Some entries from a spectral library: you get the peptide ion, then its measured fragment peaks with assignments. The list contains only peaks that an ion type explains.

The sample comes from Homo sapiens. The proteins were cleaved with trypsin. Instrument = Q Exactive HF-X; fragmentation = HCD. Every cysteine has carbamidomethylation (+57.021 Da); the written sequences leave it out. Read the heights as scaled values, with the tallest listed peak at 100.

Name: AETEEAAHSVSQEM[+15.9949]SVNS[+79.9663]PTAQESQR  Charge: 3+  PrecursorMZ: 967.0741
(201.087 20) b2; (216.098 9) internal-SQ; (231.098 6) internal-ET; (258.108 6) internal-QE;
(277.086 6) internal-EM[+15.9949]; (302.136 6) b3; (303.177 8) y2; (345.141 8) internal-SQE;
(390.210 31) y3; (413.167 6) b4-H2O; (431.180 7) b4; (458.728 18) y8 2+;
(492.176 7) internal-SQEM[+15.9949]; (493.240 32) y9-H3PO4 2+; (519.252 42) y4; (550.261 28) y10-H3PO4 2+;
(647.312 45) y5; (676.785 6) b13-NH3 2+; (685.295 16) b13 2+; (702.295 9) b7;
(718.351 35) y6; (793.333 10) b15-H2O 2+; (802.336 6) b15 2+; (819.398 16) y7;
(839.359 15) b8; (899.418 10) y8-NH3; (908.378 8) b9-H2O; (916.449 100) y8;
(926.390 20) b9; (934.417 8) precursor-H3PO4 3+; (985.466 34) y9-H3PO4; (1007.440 36) b10-H2O;
(1025.454 41) b10; (1083.457 18) y9; (1094.475 10) b11-H2O; (1099.514 80) y10-H3PO4;
(1112.488 23) b11; (1180.468 6) y10-NH3; (1197.491 34) y10; (1222.524 14) b12-H2O;
(1240.548 23) b12; (1285.615 13) y12-H3PO4; (1296.563 7) y11; (1369.591 34) b13;
(1383.590 8) y12; (1452.620 7) b14-CH4SO; (1516.623 10) b14; (1517.616 11) b14 13C;
(1585.647 8) b15-H2O; (1603.658 8) b15; (1684.723 7) b16-H2O; (1685.700 10) b16-NH3;
(1702.718 12) b16; (1816.772 8) b17
Certainty: 0.99

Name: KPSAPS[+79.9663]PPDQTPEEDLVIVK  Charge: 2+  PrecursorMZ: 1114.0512
(226.155 22) b2; (228.173 6) y2-H2O; (238.120 5) internal-PSA-H2O; (246.181 25) y2;
(256.129 8) internal-PSA; (295.177 5) b3-H2O; (359.265 25) y3; (384.224 40) b4;
(458.333 10) y4; (471.171 13) internal-PEED; (550.299 67) b6-H3PO4; (571.420 16) y5;
(648.280 10) b6; (683.329 11) internal-PEEDLV; (779.853 13) b15-H3PO4 2+; (790.421 24) y14 2+;
(819.844 6) b15-H2O 2+; (828.849 13) b15 2+; (836.398 15) b16-H3PO4 2+; (859.427 11) b9-H3PO4;
(873.456 11) y16-H3PO4 2+; (876.380 7) b16-H2O 2+; (885.393 7) b16 2+; (885.925 22) b17-H3PO4 2+;
(908.959 7) y17-H3PO4 2+; (922.451 9) y16 2+; (925.923 9) b17-H2O 2+; (942.467 8) b18-H3PO4 2+;
(952.477 6) y18-H3PO4 2+; (957.403 11) b9; (992.472 11) y18-H2O 2+; (1001.479 16) y18 2+;
(1023.552 5) y9-H2O; (1041.586 21) y9; (1065.072 100) precursor-H3PO4 2+; (1088.534 8) b11-H3PO4;
(1105.056 32) precursor-H2O 2+; (1168.503 7) b11-H2O; (1186.513 11) b11; (1270.668 11) y11;
(1283.556 6) b12; (1482.781 8) y13; (1558.713 7) b15-H3PO4; (1579.822 83) y14;
(1656.698 8) b15; (1745.896 19) y16-H3PO4; (1843.863 11) y16
Certainty: 0.99

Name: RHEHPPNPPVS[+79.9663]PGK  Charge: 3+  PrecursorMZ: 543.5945
(204.135 5) y2; (280.639 15) b4 2+; (294.171 5) b2; (301.189 26) y3;
(309.155 13) internal-PPN; (329.165 13) b5 2+; (332.195 7) y7-H3PO4 2+; (423.213 14) b3;
(434.713 25) b7 2+; (437.745 9) y9-H3PO4 2+; (483.240 14) b8 2+; (486.268 63) y10-H3PO4 2+;
(510.936 65) precursor-H3PO4 3+; (532.273 21) a4; (560.269 100) b4; (566.330 11) y6-H3PO4;
(615.812 14) b11-H3PO4 2+; (663.383 33) y7-H3PO4; (761.356 9) y7; (868.417 20) b7;
(874.482 13) y9-H3PO4
Certainty: 0.99